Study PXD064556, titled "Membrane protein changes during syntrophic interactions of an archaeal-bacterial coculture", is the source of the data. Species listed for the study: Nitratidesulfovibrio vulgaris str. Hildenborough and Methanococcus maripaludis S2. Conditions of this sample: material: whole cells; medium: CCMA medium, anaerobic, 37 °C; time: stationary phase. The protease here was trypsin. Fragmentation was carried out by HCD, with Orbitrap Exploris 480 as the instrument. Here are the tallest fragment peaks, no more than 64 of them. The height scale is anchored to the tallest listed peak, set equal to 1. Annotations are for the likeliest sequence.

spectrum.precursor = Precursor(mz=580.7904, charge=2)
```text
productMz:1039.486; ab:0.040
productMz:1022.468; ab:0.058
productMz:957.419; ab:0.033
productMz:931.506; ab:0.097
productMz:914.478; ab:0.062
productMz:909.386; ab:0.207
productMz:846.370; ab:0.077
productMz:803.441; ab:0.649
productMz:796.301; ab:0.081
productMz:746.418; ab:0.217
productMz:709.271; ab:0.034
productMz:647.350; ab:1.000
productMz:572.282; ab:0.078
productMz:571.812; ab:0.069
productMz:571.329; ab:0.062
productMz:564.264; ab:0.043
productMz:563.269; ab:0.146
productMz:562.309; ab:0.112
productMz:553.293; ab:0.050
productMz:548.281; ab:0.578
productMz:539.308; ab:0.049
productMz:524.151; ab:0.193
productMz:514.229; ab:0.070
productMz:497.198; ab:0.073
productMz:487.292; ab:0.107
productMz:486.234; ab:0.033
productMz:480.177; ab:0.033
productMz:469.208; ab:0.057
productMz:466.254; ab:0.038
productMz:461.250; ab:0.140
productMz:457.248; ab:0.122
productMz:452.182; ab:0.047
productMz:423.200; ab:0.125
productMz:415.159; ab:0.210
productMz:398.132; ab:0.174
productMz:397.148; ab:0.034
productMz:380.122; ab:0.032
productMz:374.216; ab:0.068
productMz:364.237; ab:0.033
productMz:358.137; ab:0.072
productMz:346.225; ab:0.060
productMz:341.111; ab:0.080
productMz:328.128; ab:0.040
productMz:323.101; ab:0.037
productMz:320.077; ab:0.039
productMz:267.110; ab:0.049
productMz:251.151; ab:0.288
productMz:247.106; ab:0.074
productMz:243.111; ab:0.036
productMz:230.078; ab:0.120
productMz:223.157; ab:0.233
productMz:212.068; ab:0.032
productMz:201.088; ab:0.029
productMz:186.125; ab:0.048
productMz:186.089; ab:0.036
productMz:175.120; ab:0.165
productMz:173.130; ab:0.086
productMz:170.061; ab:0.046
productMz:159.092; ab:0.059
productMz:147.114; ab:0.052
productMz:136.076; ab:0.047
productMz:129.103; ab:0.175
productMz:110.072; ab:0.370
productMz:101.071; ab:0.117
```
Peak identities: imm(Q) = 101.071 | y1 = 175.120 | internal QG = 186.089 | b2-H2O = 212.068 | b2 = 230.078 | internal NQ = 243.111 | b3-NH3 = 341.111 | b3 = 358.137 | y4 = 374.216 | b4-H2O = 397.148 | b4-NH3 = 398.132 | b4 = 415.159 | y10-H2O++ = 457.248 | y5 = 461.250 | y10++ = 466.254 | a5 = 486.234 | b5-NH3 = 497.198 | b5 = 514.229 | y6 = 548.281 | parent-NH3++ = 572.282 | y7 = 647.350 | y8 = 746.418 | y9 = 803.441 | y10-NH3 = 914.478 | y10 = 931.506
Plausible peptides:
1) DNQGVVSSGAAR - high
Modifications: none
Chemical formula: C45H77N17O19
Calculated mass: 1159.5582 Da
Order taken from the database: D1-N2, G9-A11